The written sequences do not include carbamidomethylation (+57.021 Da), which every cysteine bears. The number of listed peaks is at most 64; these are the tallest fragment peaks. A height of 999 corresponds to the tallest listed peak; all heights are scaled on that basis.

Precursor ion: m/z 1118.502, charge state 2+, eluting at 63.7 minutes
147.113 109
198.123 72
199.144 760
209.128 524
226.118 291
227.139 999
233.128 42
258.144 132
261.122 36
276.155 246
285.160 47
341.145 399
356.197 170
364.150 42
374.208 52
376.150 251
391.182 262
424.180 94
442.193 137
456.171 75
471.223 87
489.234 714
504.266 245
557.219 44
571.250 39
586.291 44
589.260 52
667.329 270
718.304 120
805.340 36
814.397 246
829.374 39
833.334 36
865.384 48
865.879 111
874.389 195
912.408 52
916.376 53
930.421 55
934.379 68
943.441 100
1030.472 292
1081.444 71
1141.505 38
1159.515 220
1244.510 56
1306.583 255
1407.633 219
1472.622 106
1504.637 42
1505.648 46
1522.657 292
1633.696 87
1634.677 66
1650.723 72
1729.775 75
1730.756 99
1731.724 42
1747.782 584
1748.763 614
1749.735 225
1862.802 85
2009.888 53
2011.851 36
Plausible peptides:
* [Delta:H(2)C(2)]-ISFDPQDTFESEFYLDEK (fairly high, 85%)
* something unlisted (very low, 15%)
Modifications: an acetaldehyde adduct on the N-terminus | Monoisotopic mass: 2234.9896 Da | Share of listed intensity explained: 81% | Backbone bonds with an ion: 16 of 17 | Order taken from the database: I1-S2
Identified fragments: y1 = 147.11, int(PQ-CO) = 198.12, a2 = 199.14, b2-H2O = 209.13, int(PQ) = 226.12, b2 = 227.14, y2-H2O = 258.14, y2 = 276.16, int(DPQ) = 341.15, b3-H2O = 356.20, int(DTF) = 364.15, b3 = 374.21, y3 = 391.18, int(PQDT) = 442.19, int(DPQD) = 456.17, b4-H2O = 471.22, b4 = 489.23, y4 = 504.27, y9-H2O²⁺ = 571.25, b5 = 586.29, int(PQDTF) = 589.26, y5 = 667.33, int(PQDTFE) = 718.30, y6 = 814.40, b7 = 829.37, y14-H2O²⁺ = 865.38, y14-NH3²⁺ = 865.88, y14²⁺ = 874.39, b8-H2O = 912.41, b8 = 930.42, y7 = 943.44, y8 = 1030.47, y9-H2O = 1141.51, y9 = 1159.52, y10 = 1306.58, y11 = 1407.63, y12-H2O = 1504.64, y12-H2O iso1 = 1505.65, y12 = 1522.66, y13-NH3 = 1633.70, y13 = 1650.72, y14-NH3 = 1730.76, y14 = 1747.78, y15 = 1862.80

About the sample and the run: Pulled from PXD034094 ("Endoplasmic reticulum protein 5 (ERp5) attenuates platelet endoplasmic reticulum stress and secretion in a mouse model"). Sample species: Mus musculus. Recorded for this sample: genotype: wild type; material: platelet releasate; treatment: thrombin 0.5 U/ml; time: 5 min; sex: male. Enzyme: trypsin. Measured on Q Exactive HF (HCD).